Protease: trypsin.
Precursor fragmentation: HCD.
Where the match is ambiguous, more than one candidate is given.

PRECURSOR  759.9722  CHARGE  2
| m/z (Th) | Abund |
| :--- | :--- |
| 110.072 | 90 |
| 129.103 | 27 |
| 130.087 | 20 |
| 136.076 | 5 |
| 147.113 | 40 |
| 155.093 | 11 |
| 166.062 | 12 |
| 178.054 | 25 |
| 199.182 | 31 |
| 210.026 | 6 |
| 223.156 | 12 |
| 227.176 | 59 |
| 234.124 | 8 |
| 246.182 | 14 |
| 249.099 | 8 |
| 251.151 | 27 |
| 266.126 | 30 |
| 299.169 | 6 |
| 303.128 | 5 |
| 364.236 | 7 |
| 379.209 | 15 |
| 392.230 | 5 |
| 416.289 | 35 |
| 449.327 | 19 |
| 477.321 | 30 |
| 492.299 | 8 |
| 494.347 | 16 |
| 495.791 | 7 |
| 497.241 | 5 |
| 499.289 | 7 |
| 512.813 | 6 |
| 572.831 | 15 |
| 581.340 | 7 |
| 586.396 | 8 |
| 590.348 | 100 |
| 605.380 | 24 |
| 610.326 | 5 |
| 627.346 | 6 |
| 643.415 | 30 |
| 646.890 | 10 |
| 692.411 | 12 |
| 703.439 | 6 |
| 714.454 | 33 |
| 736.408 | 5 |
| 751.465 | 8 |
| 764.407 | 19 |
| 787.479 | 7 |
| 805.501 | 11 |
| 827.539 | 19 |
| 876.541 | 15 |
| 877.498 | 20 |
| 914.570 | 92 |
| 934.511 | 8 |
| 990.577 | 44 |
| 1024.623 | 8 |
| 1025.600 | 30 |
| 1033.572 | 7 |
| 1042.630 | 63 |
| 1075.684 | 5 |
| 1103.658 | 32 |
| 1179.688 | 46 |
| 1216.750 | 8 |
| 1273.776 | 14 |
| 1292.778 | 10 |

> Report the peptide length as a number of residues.
Number of residues: 15.

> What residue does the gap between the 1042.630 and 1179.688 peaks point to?
With a residue mass of 137.059, histidine (H) matches the gap of 137.058.

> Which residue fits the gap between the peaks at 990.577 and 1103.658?
Gap 113.081: leucine or isoleucine (L/I), residue mass 113.084.

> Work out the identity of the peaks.
590.35 (y12(2+)); 914.57 (y10); 110.07 (imm. H); 1042.63 (y11); 227.18 (b2); 1179.69 (y12); 990.58 (b10); 147.11 (y1); 416.29 (y4); 714.45 (y8); 1103.66 (b11); 199.18 (a2); 1025.60 (y11-NH3); 643.42 (y7); 266.13 (internal-HQ); 477.32 (b4); 251.15 (internal-IH); 129.10 (y1-H2O); 605.38 (b5); 130.09 (y1-NH3); 449.33 (a4); 827.54 (y9); 876.54 (b8); 379.21 (internal-IHQ); 246.18 (y2); 1273.78 (b13); 692.41 (b6); 223.16 (internal-IH-CO); 805.50 (b7); 646.89 (y13(2+)); 1292.78 (y13); 751.47 (prec-NH3(2+)); 586.40 (y6); 1216.75 (b12); 1024.62 (y11-H2O); 495.79 (b10(2+)); 581.34 (y12-H2O(2+)); 787.48 (b7-H2O); 364.24 (internal-LIH); 703.44 (y14(2+)); 512.81 (y11-H2O(2+))

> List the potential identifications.
LLIHQSLAGGIIGVK
Match probability: 0.99

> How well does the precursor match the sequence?
The theoretical m/z is 759.9720, which gives an error of +0.3 ppm.

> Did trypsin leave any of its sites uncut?
No missed cleavages.

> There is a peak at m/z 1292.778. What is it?
The annotation at m/z 1292.778 is y13, which stands for the last 13 residues (IHQSLAGGIIGVK), charge 1+.

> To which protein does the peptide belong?
Heterogeneous nuclear ribonucleoprotein K (HNRNPK, P61978), residues 149 to 163.